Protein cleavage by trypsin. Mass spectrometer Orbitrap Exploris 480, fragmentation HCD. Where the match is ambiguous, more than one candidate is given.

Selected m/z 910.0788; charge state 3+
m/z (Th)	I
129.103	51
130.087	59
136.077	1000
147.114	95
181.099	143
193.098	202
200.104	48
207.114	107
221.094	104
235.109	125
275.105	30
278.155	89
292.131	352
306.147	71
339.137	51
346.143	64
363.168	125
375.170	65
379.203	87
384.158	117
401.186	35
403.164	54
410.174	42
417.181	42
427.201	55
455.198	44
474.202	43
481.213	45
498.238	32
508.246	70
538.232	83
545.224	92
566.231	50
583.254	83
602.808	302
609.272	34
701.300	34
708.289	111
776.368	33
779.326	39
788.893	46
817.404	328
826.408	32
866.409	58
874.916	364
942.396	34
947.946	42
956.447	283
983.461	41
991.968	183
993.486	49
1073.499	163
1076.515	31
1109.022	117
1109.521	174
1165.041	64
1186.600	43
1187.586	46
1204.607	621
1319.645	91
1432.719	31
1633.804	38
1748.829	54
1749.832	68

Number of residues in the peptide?
The peptide is 24 residues long.

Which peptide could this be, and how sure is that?
GYYQAYAYN[Deamidated]GGSLDPNTRVEETMK (confident, 99%)

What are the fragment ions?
{"129.103": "y1-H2O", "130.087": "y1-NH3", "136.077": "Y immonium", "147.114": "y1", "181.099": "y3-H2O^2", "193.098": "a2", "200.104": "QA internal", "207.114": "AY-CO internal", "221.094": "b2", "235.109": "AY internal", "278.155": "y2", "292.131": "YQ internal", "306.147": "AYA internal", "363.168": "YQA internal", "379.203": "y3", "384.158": "b3", "455.198": "YYQ internal", "508.246": "y4", "566.231": "b5-NH3", "583.254": "b5", "602.808": "y10^2", "788.893": "y14^2", "817.404": "y15^2", "866.409": "y16-NH3^2", "874.916": "y16^2", "956.447": "y17^2", "983.461": "y18-NH3^2", "991.968": "y18^2", "1073.499": "y19^2", "1109.022": "y20^2", "1109.521": "y20^2 isotope", "1186.600": "y10-H2O", "1187.586": "y10-NH3", "1204.607": "y10", "1319.645": "y11", "1432.719": "y12", "1633.804": "y15", "1748.829": "y16", "1749.832": "y16 isotope"}

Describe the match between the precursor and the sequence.
+0.8 ppm, based on a calculated m/z of 910.0780.